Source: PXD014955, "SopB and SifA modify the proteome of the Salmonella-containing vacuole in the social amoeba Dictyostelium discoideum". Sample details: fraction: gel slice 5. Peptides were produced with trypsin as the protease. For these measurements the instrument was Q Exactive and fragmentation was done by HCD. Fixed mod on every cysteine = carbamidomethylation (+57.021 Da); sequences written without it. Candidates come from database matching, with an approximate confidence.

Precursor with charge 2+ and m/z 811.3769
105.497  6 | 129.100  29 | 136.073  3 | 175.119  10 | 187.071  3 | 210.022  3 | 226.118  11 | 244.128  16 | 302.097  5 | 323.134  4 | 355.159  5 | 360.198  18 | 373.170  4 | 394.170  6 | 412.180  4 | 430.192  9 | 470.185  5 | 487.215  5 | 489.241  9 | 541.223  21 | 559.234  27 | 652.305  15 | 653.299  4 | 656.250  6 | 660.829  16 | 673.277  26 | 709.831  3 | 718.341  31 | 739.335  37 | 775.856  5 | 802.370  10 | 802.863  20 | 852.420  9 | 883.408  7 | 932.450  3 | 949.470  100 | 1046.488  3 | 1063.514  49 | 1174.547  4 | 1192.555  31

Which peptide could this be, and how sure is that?
ADDKENPISYEGQR (confidence 0.99)

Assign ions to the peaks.
175.119 is y_1 +R, 360.198 is y_3 +GQ, 489.241 is y_4 +E, 652.305 is y_5 +Y, 739.335 is y_6 +S, 852.420 is y_7 +I, 949.470 is y_8 +P, 1063.514 is y_9 +N, 1192.555 is y_10 +E, 660.829 is y_11^2 +K, 718.341 is y_12^2 +D, 775.856 is y_13^2 +D, 187.071 is b_2 +AD, 302.097 is b_3 +D, 430.192 is b_4 +K, 559.234 is b_5 +E, 673.277 is b_6 +N, 883.408 is b_8 +PI, 932.450 is y_8-17, 1046.488 is y_9-17, 1174.547 is y_10-18, 709.831 is y_12-17^2, 412.180 is b_4-18, 541.223 is b_5-18, 656.250 is b_6-17, 802.370 is parent-18^2, 802.863 is parent-17^2, 244.128 is internal DK, 355.159 is internal DKE-18, 373.170 is internal DKE, 487.215 is internal DKEN, 136.073 is imm. Y

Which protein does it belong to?
Protein disulfide-isomerase 2 (pdi2, Q54EN4, Dictyostelium discoideum), residues 458 to 471.